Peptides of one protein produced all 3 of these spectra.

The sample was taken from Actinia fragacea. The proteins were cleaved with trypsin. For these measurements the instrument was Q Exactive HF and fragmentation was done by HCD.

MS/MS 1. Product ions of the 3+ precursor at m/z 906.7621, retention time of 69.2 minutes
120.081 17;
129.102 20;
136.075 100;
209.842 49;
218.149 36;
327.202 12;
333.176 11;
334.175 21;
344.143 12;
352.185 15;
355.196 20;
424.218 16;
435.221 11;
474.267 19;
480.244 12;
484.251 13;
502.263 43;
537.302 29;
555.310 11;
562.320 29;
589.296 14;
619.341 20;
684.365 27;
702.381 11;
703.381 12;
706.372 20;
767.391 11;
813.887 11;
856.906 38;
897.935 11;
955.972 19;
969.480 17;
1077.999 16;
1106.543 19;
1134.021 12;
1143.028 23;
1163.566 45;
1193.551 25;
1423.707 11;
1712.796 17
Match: LGYTEDEVVSSDFIGHTTSSIFDAK - high
Fragment matches: 218.149 y2; 333.176 y3; 480.244 y4; 767.391 y7; 969.480 y9; 1106.543 y10; 1163.566 y11; 1423.707 y13; 1712.796 y16; 856.906 y16 2+; 955.972 y18 2+; 1077.999 y20 2+; 334.175 b3; 435.221 b4; 1193.551 b22 2+; 129.102 y1-H2O; 897.935 y17-NH3 2+; 1134.021 y21-NH3 2+; 344.143 internal DEV; 120.081 imm F; 136.075 imm Y

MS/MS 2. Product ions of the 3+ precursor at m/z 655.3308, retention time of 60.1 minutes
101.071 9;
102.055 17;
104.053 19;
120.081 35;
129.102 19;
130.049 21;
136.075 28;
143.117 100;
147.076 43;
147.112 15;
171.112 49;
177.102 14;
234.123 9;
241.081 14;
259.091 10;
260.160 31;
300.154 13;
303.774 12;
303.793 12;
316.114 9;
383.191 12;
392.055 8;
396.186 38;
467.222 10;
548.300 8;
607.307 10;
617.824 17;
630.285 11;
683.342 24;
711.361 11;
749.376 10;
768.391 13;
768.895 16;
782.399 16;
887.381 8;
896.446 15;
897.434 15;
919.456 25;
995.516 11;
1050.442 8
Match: GIEEGLMTTIHAYTATQK - high
Fragment matches: 147.112 y1; 548.300 y5; 711.361 y6; 782.399 y7; 919.456 y8; 617.824 y11 2+; 683.342 y12 2+; 768.391 y14 2+; 897.434 y16 2+; 171.112 b2; 300.154 b3; 129.102 y1-H2O; 383.191 y7-NH3 2+; 143.117 a2; 241.081 internal EE-H2O; 259.091 internal EE; 316.114 internal EEG; 101.071 imm Q; 102.055 imm E; 104.053 imm M; 136.075 imm Y; 768.895 y14 2+ M+1

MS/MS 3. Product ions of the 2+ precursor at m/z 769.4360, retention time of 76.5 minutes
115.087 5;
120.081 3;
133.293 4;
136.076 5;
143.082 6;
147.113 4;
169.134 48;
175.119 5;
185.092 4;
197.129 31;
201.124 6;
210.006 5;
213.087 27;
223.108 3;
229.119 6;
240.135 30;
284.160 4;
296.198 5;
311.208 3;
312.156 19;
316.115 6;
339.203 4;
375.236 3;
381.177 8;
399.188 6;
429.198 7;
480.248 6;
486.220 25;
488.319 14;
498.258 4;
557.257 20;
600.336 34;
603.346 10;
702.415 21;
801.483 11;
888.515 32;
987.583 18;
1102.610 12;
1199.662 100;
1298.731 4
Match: [Carbamyl]-VPVPDVSVVDLTVR - fairly high
Fragment matches: 175.119 y1; 375.236 y3; 488.319 y4; 603.346 y5; 702.415 y6; 801.483 y7; 888.515 y8; 987.583 y9; 1102.610 y10; 1199.662 y11; 600.336 y11 2+; 1298.731 y12; 143.082 b1; 240.135 b2; 339.203 b3; 115.087 a1; 311.208 a3; 169.134 internal PV-CO; 185.092 internal PD-CO; 197.129 internal PV; 201.124 internal TV; 213.087 internal PD; 229.119 internal DL; 312.156 internal VPD; 399.188 internal PDVS; 498.258 internal PDVSV

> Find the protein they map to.
Glyceraldehyde-3-phosphate dehydrogenase (LOC116300146, A0A6P8I9T7, Actinia tenebrosa).

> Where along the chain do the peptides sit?
GIEEGLMTTIHAYTATQK (168-185), VPVPDVSVVDLTVR (234-247), LGYTEDEVVSSDFIGHTTSSIFDAK (274-298).

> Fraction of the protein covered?
Together they cover 57 out of 335 residues (17%).